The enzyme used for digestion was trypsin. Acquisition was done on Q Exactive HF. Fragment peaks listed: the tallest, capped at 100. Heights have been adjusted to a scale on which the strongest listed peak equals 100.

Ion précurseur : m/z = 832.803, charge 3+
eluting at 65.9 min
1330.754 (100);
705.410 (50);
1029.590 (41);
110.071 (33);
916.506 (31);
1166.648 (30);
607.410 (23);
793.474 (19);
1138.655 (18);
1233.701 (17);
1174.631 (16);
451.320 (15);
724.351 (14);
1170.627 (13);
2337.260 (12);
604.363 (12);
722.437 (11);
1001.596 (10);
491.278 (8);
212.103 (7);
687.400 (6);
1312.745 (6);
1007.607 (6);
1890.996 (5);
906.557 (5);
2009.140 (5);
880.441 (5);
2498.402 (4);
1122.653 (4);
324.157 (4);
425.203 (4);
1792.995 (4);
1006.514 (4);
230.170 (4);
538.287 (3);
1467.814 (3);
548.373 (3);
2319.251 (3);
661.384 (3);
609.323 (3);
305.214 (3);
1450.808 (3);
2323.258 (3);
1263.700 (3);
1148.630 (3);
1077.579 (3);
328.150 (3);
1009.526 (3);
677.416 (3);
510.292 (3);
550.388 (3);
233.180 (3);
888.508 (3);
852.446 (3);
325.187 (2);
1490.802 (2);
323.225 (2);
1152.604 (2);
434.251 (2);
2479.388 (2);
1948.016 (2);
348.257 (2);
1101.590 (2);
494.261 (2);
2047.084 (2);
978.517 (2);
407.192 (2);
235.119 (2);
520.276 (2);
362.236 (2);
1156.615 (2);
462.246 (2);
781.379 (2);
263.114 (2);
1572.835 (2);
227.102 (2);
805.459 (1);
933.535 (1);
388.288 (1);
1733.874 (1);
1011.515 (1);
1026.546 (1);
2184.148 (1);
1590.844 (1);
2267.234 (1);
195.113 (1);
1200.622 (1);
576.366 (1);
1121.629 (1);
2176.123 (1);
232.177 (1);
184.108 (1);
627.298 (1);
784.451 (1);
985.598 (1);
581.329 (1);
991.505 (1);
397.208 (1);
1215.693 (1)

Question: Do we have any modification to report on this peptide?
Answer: Yes, this peptide carries a TMTpro tag on the N-terminus and a TMTpro tag on K18.

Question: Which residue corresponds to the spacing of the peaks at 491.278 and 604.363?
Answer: The distance between the peaks is 113.085, which fits the residue mass of leucine or isoleucine (L/I), 113.084.

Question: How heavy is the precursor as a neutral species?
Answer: Result 2495.387 Da; calc: (m/z − 1.00728) × 3.

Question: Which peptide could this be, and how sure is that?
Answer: (tmtpro)-GELTPNLHPPETIADGVK(tmtpro) - 99%

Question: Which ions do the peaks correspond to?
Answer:
imm H: 110.071
int PN-28: 184.108
int PP: 195.113
int PN: 212.103
int PE: 227.102
int HP: 235.119
intact tag: 305.214
int PPE: 324.157
int PNL: 325.187
int PET: 328.150
b1: 362.236
int PPET: 425.203
y1: 451.320
int PNLH: 462.246
b2: 491.278
int PPETI: 538.287
y2: 550.388
a3: 576.366
b3: 604.363
y3: 607.410
int PPETIA: 609.323
int PETIAD: 627.298
a4: 677.416
b4-18: 687.400
b4: 705.410
y4: 722.437
b5-18: 784.451
y5: 793.474
a6: 888.508
y6: 906.557
b6: 916.506
a7: 1001.596
y7: 1007.607
b7: 1029.590
a8: 1138.655
b8-18: 1148.630
b8: 1166.648
y9-18: 1215.693
y9: 1233.701
b9: 1263.700
y10-18: 1312.745
y10: 1330.754
y11: 1467.814
b12-18: 1572.835
b12: 1590.844

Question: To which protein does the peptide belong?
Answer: Serine racemase (Srr, Q76EQ0), residues 224 to 241.

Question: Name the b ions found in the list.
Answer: b1, b2, b3, b4, b6, b7, b8, b9 and b12.

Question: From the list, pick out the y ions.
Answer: y1, y2, y3, y4, y5, y6, y7, y9, y10 and y11.

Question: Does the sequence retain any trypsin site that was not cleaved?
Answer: No missed cleavages.